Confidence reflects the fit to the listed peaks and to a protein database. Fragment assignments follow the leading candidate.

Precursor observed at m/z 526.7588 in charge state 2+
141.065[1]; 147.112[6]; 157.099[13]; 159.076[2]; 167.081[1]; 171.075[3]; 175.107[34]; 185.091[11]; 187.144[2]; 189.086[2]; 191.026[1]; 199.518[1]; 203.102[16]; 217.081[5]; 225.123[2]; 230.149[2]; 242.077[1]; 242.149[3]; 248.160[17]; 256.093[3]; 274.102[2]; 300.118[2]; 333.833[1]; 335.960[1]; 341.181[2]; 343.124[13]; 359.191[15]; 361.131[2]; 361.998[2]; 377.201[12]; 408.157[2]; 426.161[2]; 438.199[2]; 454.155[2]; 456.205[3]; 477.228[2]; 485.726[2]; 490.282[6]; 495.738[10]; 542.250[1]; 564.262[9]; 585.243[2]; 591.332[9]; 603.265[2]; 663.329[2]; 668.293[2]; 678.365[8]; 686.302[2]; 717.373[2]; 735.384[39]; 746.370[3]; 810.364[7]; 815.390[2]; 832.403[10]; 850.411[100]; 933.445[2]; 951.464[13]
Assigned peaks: 147.112 (y1) | 171.075 (int. ST-H2O) | 175.107 (a2) | 185.091 (b2-H2O) | 189.086 (int. ST) | 203.102 (b2) | 217.081 (int. TD) | 230.149 (y2-H2O) | 248.160 (y2) | 256.093 (int. TDG-H2O) | 274.102 (int. TDG) | 300.118 (b3-H2O) | 359.191 (y3-H2O) | 361.131 (int. TDGS) | 377.201 (y3) | 490.282 (y4) | 591.332 (y5) | 678.365 (y6) | 717.373 (y7-H2O) | 735.384 (y7) | 832.403 (y8-H2O) | 850.411 (y8) | 933.445 (y9-H2O) | 951.464 (y9)
Match: TTDGSTIETK [very strong, 99%]
Formula: C42H73N11O20; Backbone bonds with an ion: 9 of 9; Peptide ends: one end was not made by the enzyme

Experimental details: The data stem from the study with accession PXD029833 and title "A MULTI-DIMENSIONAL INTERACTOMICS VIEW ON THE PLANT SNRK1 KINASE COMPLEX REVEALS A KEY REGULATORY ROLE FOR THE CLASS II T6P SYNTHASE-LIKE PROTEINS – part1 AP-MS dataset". Origin (species): Arabidopsis thaliana. Digestion of the proteins employed trypsin.